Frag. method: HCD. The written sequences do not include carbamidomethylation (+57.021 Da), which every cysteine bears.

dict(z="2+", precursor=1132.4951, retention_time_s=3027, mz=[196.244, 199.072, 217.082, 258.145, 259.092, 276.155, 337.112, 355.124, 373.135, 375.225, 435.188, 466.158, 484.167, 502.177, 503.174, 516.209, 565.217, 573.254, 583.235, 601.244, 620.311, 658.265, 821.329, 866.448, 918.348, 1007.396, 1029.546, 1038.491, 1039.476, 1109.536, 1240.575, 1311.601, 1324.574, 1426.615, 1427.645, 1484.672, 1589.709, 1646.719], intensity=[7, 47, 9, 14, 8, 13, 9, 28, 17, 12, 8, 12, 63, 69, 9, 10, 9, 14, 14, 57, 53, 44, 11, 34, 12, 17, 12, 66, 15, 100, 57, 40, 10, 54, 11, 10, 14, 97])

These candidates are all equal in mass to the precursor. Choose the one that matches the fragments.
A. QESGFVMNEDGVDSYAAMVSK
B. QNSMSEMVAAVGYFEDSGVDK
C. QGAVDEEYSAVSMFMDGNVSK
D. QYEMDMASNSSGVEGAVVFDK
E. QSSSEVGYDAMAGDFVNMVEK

Best fit: E

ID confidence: near certain, 99%
Annotated peaks: y2 276.155, y3 375.225, y5 620.311, y7 866.448, y9 1038.491, y10 1109.536, y11 1240.575, y12 1311.601, y13 1426.615, y14 1589.709, y15 1646.719, y2-H2O 258.145, b2-NH3 199.072, b4-NH3 373.135, b5-NH3 502.177, b6-NH3 601.244, b7-NH3 658.265, b8-NH3 821.329, b10-NH3 1007.396, int(SE) 217.082, int(VGYD) 435.188